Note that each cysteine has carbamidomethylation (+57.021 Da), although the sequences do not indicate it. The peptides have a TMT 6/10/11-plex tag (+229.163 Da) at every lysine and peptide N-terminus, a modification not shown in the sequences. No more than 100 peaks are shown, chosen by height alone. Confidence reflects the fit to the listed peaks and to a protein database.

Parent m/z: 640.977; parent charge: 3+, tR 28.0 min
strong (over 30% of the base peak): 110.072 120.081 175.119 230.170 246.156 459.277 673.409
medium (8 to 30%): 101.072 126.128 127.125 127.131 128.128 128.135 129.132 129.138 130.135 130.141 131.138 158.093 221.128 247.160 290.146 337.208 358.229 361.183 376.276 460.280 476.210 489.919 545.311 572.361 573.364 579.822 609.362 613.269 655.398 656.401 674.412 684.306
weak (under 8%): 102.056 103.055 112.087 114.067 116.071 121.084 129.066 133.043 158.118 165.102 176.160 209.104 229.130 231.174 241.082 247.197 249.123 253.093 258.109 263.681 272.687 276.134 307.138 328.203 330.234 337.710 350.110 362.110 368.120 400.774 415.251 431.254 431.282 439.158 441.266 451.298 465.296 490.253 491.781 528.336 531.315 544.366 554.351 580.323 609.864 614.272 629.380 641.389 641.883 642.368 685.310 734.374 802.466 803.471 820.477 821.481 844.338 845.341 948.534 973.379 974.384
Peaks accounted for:
175.119: y1 +R
246.156: y2 +A
361.183: y3 +D
476.210: y4 +D
613.269: y5 +H
307.138: y5++
684.306: y6 +A
844.338: y7 +C
973.379: y8 +E
358.229: b1 +Q
459.277: b2 +T
572.361: b3 +I
673.409: b4 +T
820.477: b5 +F
948.534: b6 +Q
158.093: y1-NH3
229.130: y2-NH3
441.266: b2-H2O
554.351: b3-H2O
655.398: b4-H2O
802.466: b5-H2O
330.234: a1
431.282: a2
544.366: a3
209.104: int. AH
221.128: int. TF-CO
249.123: int. TF
253.093: int. HD
258.109: int. QE
276.134: int. FQ
368.120: int. HDD
439.158: int. AHDD
101.072: Q immonium
102.056: E immonium
110.072: H immonium
112.087: R-NH3 immonium
120.081: F immonium
133.043: C(cam) immonium
230.170: tag ion
126.128: reporter ion
127.125: reporter ion
127.131: reporter ion
128.128: reporter ion
128.135: reporter ion
129.132: reporter ion
129.138: reporter ion
130.135: reporter ion
130.141: reporter ion
131.138: reporter ion
121.084: F immonium isotope
231.174: tag ion isotope
247.160: y2 isotope
460.280: b2 isotope
573.364: b3 isotope
614.272: y5 isotope
656.401: b4-H2O isotope
674.412: b4 isotope
685.310: y6 isotope
821.481: b5 isotope
845.341: y7 isotope
974.384: y8 isotope
Putative IDs: {"QTITFQECAHDDAR": "99%"}
Formula: C77[13C]4H126N23[15N]O28S
Matched intensity: 80%
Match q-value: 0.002
From protein: Nidogen-1 (Nid1, P10493)
Residues: 609-622
Organism: Mus musculus
Observed mass: 1919.909 Da

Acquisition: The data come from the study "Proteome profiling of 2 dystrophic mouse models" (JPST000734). This one is from Mus musculus. Conditions of this sample: strain: C57BL/6 background; material: tibialis anterior muscle; health: mixed: healthy and Duchenne muscular dystrophy models; time: 16 weeks of age; multiplexed genotypes: wild type, mdx, mdx52 (3 mice each); fraction: IEF fraction 47. Digested with trypsin. Fragmentation: HCD; instrument: Q Exactive.